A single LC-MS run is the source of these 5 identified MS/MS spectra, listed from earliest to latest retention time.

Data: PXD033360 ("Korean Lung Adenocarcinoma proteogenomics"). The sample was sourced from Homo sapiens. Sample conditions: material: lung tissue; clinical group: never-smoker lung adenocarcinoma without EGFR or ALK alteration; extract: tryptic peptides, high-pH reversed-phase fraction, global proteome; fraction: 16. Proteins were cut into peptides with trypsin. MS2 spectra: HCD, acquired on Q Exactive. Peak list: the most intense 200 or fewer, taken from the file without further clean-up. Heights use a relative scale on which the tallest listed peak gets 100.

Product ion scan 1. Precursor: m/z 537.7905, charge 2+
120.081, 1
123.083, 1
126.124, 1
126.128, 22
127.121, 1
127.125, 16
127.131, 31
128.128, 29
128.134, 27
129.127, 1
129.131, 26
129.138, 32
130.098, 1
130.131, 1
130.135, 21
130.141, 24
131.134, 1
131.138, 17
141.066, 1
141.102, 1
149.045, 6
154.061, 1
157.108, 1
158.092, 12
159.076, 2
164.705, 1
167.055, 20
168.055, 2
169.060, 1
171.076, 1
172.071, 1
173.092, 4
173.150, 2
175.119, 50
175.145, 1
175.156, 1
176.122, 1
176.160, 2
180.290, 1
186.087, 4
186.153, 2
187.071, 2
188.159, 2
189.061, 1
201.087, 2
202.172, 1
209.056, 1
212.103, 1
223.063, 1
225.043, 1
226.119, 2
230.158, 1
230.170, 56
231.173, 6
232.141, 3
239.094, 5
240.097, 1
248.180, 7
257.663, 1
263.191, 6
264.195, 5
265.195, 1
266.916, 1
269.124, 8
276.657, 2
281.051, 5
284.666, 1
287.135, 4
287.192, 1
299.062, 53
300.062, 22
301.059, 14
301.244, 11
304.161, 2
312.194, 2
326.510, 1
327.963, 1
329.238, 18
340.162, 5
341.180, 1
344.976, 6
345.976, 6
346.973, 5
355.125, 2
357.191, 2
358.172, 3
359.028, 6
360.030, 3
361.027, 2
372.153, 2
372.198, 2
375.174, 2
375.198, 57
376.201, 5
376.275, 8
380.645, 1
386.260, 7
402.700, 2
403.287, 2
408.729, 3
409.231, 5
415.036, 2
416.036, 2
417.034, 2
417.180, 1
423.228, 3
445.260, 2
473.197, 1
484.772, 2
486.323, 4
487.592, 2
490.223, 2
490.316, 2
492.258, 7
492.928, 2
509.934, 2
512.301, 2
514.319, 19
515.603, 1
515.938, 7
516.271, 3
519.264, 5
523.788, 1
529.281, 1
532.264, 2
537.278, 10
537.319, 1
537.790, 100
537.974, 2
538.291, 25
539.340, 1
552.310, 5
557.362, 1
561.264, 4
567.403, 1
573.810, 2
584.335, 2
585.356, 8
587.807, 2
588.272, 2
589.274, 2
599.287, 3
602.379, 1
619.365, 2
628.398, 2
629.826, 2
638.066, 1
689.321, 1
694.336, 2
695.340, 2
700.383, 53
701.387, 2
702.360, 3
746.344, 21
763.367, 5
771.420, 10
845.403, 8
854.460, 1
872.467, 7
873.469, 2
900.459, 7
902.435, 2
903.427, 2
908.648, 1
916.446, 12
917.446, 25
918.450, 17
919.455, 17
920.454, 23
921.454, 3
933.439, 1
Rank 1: [TMT6plex]-VGQADAER, 0.99
Chemical formula: C41[13C]4H76N13[15N]O16 | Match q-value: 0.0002 | From protein: Kinesin-like protein KIF1B (KIF1B, O60333) | Location: 558-565 | Neutral mass: 1073.566 Da
Assigned peaks:
126.124  reporter ion
126.128  reporter ion
127.121  reporter ion
127.125  reporter ion
127.131  reporter ion
128.128  reporter ion
128.134  reporter ion
129.127  reporter ion
129.131  reporter ion
129.138  reporter ion
130.131  reporter ion
130.135  reporter ion
130.141  reporter ion
131.134  reporter ion
131.138  reporter ion
157.108  y1-H2O
158.092  y1-NH3
159.076  int AD-CO
173.092  int AE-CO
175.119  y1
176.122  y1 iso1
186.087  int GQ
187.071  int AD
201.087  int AE
230.170  whole tag
231.173  whole tag iso1
287.135  y2-NH3
301.244  a1
304.161  y2
329.238  b1
357.191  y3-H2O
358.172  y3-NH3
372.153  int GQAD
375.198  y3
376.201  y3 iso1
386.260  b2
473.197  y4-NH3
486.323  a3
490.223  y4
514.319  b3
529.281  prec-NH3++
537.790  prec++
538.291  prec++ iso1
557.362  a4
561.264  y5
585.356  b4
689.321  y6
700.383  b5
701.387  b5 iso1
746.344  y7
771.420  b6
872.467  a7
873.469  a7 iso1
900.459  b7

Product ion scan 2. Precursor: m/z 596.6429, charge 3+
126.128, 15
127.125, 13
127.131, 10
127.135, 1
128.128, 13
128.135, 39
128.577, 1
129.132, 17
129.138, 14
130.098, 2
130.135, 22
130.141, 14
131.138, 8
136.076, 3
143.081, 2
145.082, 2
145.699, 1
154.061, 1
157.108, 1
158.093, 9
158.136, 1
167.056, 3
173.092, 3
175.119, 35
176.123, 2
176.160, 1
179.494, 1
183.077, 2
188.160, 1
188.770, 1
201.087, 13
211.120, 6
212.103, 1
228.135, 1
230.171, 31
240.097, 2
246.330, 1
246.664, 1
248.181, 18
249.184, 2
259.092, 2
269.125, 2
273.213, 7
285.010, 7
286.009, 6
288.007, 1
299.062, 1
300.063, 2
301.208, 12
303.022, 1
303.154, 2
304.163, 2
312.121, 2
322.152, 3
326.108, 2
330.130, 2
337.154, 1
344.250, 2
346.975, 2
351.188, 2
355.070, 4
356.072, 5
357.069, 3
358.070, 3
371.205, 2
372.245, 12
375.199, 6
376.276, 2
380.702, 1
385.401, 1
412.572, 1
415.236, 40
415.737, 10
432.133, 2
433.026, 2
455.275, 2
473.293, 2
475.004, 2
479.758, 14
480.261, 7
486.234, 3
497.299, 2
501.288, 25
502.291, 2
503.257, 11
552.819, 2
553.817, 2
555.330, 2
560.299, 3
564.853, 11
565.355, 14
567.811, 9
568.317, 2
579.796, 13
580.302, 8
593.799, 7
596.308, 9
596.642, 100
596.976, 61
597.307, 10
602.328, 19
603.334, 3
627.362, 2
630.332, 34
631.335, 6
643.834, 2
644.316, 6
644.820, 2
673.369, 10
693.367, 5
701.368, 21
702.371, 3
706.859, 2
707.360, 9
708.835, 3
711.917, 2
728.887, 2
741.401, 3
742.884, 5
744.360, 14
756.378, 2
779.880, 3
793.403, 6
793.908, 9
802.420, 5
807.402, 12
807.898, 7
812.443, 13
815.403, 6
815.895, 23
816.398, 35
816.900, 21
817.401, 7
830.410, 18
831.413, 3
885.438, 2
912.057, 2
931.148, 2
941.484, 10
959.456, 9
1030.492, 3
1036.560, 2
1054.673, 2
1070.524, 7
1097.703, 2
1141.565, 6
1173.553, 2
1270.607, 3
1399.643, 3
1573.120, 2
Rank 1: [TMT6plex]-AAEEAEEARVQAER, 0.99
Chemical formula: C70[13C]4H123N22[15N]O28 | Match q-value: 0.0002 | From protein: Plectin (PLEC, Q15149) | Location: 2226-2239 | Neutral mass: 1786.907 Da
Assigned peaks:
126.128  reporter ion
127.125  reporter ion
127.131  reporter ion
127.135  reporter ion
128.128  reporter ion
128.135  reporter ion
129.132  reporter ion
129.138  reporter ion
130.135  reporter ion
130.141  reporter ion
131.138  reporter ion
157.108  y1-H2O
158.093  y1-NH3
173.092  int AE-CO
175.119  y1
176.123  y1 iso1
183.077  int AE-H2O
201.087  int AE
228.135  int VQ
230.171  whole tag
259.092  int EE
273.213  a1
301.208  b1
304.163  y2
312.121  int AEE-H2O
330.130  int AEE
344.250  a2
371.205  y6-NH3++
372.245  b2
375.199  y3
415.236  y7++
415.737  y7++ iso1
455.275  int ARVQ
473.293  a3
479.758  y8++
480.261  y8++ iso1
486.234  y4-NH3
501.288  b3
502.291  b3 iso1
503.257  y4
579.796  y10++
580.302  y10++ iso1
593.799  b9++
596.642  prec+++
596.976  prec+++ iso1
597.307  prec+++ iso2
602.328  y5
603.334  y5 iso1
630.332  b4
631.335  b4 iso1
644.316  y11++
644.820  y11++ iso1
673.369  a5
701.368  b5
702.371  b5 iso1
707.360  b11++
708.835  y12++
741.401  y6-NH3
742.884  b12++
744.360  y13++
802.420  a6
807.402  b13++
807.898  b13++ iso1
812.443  y7-NH3
830.410  b6
831.413  b6 iso1
941.484  y8-NH3
959.456  b7
1030.492  b8
1070.524  y9-NH3
1141.565  y10-NH3
1270.607  y11-NH3
1399.643  y12-NH3

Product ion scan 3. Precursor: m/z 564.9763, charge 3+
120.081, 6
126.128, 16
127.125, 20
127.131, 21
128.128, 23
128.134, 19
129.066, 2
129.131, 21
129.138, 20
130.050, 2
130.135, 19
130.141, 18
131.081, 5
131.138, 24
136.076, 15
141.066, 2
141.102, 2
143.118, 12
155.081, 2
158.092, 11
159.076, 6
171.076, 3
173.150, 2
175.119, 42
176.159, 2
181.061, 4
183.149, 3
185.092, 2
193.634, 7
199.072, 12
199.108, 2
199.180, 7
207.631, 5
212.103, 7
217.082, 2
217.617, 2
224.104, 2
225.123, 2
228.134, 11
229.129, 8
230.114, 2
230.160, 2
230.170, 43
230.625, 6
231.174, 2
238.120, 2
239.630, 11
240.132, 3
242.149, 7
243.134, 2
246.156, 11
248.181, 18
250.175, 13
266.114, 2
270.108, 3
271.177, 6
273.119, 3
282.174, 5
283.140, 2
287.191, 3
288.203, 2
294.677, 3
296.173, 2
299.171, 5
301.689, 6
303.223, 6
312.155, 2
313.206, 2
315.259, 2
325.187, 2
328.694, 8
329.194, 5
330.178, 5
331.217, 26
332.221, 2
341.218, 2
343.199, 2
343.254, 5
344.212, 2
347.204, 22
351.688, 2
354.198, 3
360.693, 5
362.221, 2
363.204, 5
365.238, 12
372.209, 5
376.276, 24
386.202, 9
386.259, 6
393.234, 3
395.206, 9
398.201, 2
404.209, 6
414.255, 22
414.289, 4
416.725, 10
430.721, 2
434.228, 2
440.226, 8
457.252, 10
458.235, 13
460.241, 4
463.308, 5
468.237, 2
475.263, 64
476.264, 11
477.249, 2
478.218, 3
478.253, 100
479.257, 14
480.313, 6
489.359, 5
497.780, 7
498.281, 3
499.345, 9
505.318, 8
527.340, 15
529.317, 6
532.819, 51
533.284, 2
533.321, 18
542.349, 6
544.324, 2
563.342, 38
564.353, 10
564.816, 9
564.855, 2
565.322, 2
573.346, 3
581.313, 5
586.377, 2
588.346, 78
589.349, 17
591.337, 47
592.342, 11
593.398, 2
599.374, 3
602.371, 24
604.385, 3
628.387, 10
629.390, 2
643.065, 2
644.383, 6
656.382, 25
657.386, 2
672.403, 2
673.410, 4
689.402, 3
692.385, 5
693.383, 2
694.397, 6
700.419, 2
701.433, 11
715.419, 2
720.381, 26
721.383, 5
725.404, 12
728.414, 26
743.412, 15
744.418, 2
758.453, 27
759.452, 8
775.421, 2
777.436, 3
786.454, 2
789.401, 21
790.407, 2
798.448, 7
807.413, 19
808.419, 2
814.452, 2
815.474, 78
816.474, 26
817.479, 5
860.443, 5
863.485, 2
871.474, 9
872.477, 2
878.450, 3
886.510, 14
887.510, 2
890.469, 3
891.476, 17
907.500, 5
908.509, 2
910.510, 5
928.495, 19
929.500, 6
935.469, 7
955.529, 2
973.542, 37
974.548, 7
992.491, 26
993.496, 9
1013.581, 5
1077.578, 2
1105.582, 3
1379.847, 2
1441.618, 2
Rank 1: [TMT6plex]-TM[Oxidation]LESAGGLIQTAR, 0.99
Chemical formula: C68[13C]4H126N19[15N]O24S | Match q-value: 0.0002 | From protein: Talin-1 (TLN1, Q9Y490) | Location: 1605-1618 | Neutral mass: 1691.907 Da
Assigned peaks:
126.128  reporter ion
127.125  reporter ion
127.131  reporter ion
128.128  reporter ion
128.134  reporter ion
129.066  int AG
129.131  reporter ion
129.138  reporter ion
130.135  reporter ion
130.141  reporter ion
131.081  int SA-CO
131.138  reporter ion
141.066  int SA-H2O
158.092  y1-NH3
159.076  int SA
175.119  y1
199.072  int ES-H2O
212.103  int QT-H2O
217.082  int ES
225.123  int LE-H2O
228.134  int GGL
229.129  y2-NH3
230.114  int QT
230.170  whole tag
231.174  whole tag iso1
242.149  int IQ
243.134  int LE
246.156  y2
273.119  int SAGG
294.677  y5++
299.171  int AGGL
303.223  a1
325.187  int IQT-H2O
329.194  y3-H2O
330.178  y3-NH3
331.217  b1
332.221  b1 iso1
341.218  int GGLI
343.199  int IQT
347.204  y3
414.255  b2-CH4SO
457.252  y4-H2O
458.235  y4-NH3
460.241  b2-H2O
475.263  y4
476.264  y4 iso1
478.253  b2
479.257  b2 iso1
527.340  b3-CH4SO
563.342  a3
588.346  y5
589.349  y5 iso1
591.337  b3
592.342  b3 iso1
656.382  b4-CH4SO
657.386  b4-CH4SO iso1
692.385  a4
693.383  a4 iso1
701.433  y6
720.381  b4
721.383  b4 iso1
743.412  b5-CH4SO
744.418  b5-CH4SO iso1
758.453  y7
759.452  y7 iso1
789.401  b5-H2O
790.407  b5-H2O iso1
798.448  y8-NH3
807.413  b5
808.419  b5 iso1
814.452  b6-CH4SO
815.474  y8
816.474  y8 iso1
817.479  y8 iso2
860.443  b6-H2O
871.474  b7-CH4SO
872.477  b7-CH4SO iso1
878.450  b6
886.510  y9
887.510  y9 iso1
928.495  b8-CH4SO
929.500  b8-CH4SO iso1
935.469  b7
955.529  y10-H2O
973.542  y10
974.548  y10 iso1
992.491  b8
993.496  b8 iso1
1077.578  a9
1105.582  b9

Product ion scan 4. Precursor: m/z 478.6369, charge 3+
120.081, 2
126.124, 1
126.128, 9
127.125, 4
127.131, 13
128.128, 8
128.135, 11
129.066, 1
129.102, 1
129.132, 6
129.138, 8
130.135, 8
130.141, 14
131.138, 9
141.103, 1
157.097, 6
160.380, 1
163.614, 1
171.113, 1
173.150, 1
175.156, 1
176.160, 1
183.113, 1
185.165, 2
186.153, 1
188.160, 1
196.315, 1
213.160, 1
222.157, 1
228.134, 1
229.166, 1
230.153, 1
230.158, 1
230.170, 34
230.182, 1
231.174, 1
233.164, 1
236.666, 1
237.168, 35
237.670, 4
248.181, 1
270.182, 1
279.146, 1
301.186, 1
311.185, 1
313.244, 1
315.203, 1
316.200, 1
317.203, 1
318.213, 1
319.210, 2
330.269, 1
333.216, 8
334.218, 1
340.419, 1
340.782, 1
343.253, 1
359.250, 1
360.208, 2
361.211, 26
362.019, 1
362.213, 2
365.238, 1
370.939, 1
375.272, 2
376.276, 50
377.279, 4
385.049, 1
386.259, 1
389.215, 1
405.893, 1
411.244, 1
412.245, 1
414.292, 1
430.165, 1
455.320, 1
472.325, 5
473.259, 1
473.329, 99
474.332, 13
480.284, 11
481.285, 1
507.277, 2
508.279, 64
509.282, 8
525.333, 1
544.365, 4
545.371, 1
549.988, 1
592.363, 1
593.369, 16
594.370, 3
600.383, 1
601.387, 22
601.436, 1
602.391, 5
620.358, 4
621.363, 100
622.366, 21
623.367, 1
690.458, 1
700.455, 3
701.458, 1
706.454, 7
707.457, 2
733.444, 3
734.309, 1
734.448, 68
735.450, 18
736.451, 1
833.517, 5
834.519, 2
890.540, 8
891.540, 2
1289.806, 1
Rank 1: [TMT6plex]-MFLLVGAPK[TMT6plex], 0.99
Chemical formula: C63[13C]8H118N12[15N]2O14S | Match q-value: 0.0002 | From protein: Integrin alpha-V (ITGAV, P06756) | Location: 64-72 | Neutral mass: 1432.889 Da
Assigned peaks:
120.081  Imm-F
126.124  reporter ion
126.128  reporter ion
127.125  reporter ion
127.131  reporter ion
128.128  reporter ion
128.135  reporter ion
129.066  int GA
129.102  int VG-CO
129.132  reporter ion
129.138  reporter ion
130.135  reporter ion
130.141  reporter ion
131.138  reporter ion
157.097  int VG
185.165  int LV-CO
213.160  int LV
228.134  int VGA
230.170  whole tag
231.174  whole tag iso1
237.168  y2++
237.670  y2++ iso1
270.182  int LVG
333.216  a1
334.218  a1 iso1
359.250  y1-NH3
361.211  b1
362.213  b1 iso1
376.276  y1
377.279  y1 iso1
455.320  y2-H2O
473.329  y2
474.332  y2 iso1
480.284  a2
481.285  a2 iso1
508.279  b2
509.282  b2 iso1
544.365  y3
545.371  y3 iso1
593.369  a3
594.370  a3 iso1
601.387  y4
602.391  y4 iso1
621.363  b3
622.366  b3 iso1
623.367  b3 iso2
700.455  y5
701.458  y5 iso1
706.454  a4
707.457  a4 iso1
734.448  b4
735.450  b4 iso1
736.451  b4 iso2
833.517  b5
834.519  b5 iso1
890.540  b6
891.540  b6 iso1

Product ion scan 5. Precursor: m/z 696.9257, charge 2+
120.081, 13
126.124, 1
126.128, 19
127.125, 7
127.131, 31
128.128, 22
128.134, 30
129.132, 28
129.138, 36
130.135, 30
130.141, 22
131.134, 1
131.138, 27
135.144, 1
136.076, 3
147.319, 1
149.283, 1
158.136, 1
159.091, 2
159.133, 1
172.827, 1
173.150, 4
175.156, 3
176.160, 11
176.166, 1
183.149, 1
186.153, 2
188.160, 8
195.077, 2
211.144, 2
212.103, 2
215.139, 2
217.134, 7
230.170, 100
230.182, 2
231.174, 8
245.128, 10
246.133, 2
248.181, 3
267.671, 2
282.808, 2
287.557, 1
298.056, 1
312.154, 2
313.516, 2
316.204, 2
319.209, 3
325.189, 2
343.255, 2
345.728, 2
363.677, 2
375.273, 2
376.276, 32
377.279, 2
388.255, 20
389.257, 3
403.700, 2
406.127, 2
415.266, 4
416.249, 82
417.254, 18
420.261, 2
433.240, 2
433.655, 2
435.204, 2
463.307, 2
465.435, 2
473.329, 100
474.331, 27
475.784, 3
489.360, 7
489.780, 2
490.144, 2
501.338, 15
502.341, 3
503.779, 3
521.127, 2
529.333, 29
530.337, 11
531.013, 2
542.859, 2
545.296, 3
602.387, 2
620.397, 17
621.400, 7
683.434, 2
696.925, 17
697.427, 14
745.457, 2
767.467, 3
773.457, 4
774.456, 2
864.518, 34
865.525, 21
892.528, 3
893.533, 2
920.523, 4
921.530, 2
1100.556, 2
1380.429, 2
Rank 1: [TMT6plex]-WLPFFPK[TMT6plex], 0.99
Chemical formula: C67[13C]8H107N11[15N]2O12 | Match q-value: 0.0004 | From protein: Rho guanine nucleotide exchange factor 11 (ARHGEF11, O15085) | Location: 508-514 | Neutral mass: 1391.837 Da
Assigned peaks:
120.081  Imm-F
126.124  reporter ion
126.128  reporter ion
127.125  reporter ion
127.131  reporter ion
128.128  reporter ion
128.134  reporter ion
129.132  reporter ion
129.138  reporter ion
130.135  reporter ion
130.141  reporter ion
131.134  reporter ion
131.138  reporter ion
159.091  Imm-W
183.149  int LP-CO
211.144  int LP
217.134  int PF-CO
230.170  whole tag
231.174  whole tag iso1
245.128  int PF
246.133  int PF iso1
376.276  y1
377.279  y1 iso1
388.255  a1
389.257  a1 iso1
416.249  b1
417.254  b1 iso1
473.329  y2
474.331  y2 iso1
501.338  a2
502.341  a2 iso1
529.333  b2
530.337  b2 iso1
602.387  y3-H2O
620.397  y3
621.400  y3 iso1
696.925  prec++
697.427  prec++ iso1
745.457  a4
767.467  y4
773.457  b4
774.456  b4 iso1
864.518  y5
865.525  y5 iso1
892.528  a5
893.533  a5 iso1
920.523  b5
921.530  b5 iso1